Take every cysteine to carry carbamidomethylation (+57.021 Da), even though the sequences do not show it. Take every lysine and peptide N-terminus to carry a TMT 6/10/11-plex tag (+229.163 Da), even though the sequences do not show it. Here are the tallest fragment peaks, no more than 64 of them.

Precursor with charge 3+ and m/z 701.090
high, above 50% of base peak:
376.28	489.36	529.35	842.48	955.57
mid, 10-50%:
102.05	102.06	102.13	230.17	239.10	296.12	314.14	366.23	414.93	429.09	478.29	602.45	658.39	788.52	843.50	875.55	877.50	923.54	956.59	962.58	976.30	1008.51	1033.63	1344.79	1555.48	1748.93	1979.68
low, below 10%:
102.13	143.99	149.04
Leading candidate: VSIPTDLIASSGEIIK
Certainty: 99%
Could also be: none found
Chemical formula: C89[13C]8H167N19[15N]2O29 | Calculated mass: 2100.2448 Da | Intensity explained: 67% | Backbone bonds with an ion: 11 of 15 | Source protein: Dystroglycan 1 (Dag1, F1M8K0) | Protein's organism: Rattus norvegicus | Observed mass: 2100.248 Da | Residues the ladder does not order: V1-S2, P4-D6, G12-E13
Marked peaks:
m/z 102.05: imm(E)
m/z 230.17: cleaved tag
m/z 296.12: PTD-H2O internal
m/z 314.14: PTD internal
m/z 376.28: y1
m/z 489.36: y2
m/z 529.35: b3
m/z 602.45: y3
m/z 788.52: y5
m/z 842.48: b6
m/z 843.50: y14++
m/z 875.55: y6
m/z 955.57: b7
m/z 962.58: y7
m/z 1033.63: y8

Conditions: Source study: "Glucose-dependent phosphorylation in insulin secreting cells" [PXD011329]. Species sampled: Rattus norvegicus. Sample conditions: strain: INS-1E; material: cell lysate; medium: Krebs-Ringer bicarbonate HEPES buffer; multiplexed conditions: high glucose 16.7 mM and low glucose 2.5 mM at 5, 30 and 60 min. Digest: trypsin. Spectra from LTQ Orbitrap Elite.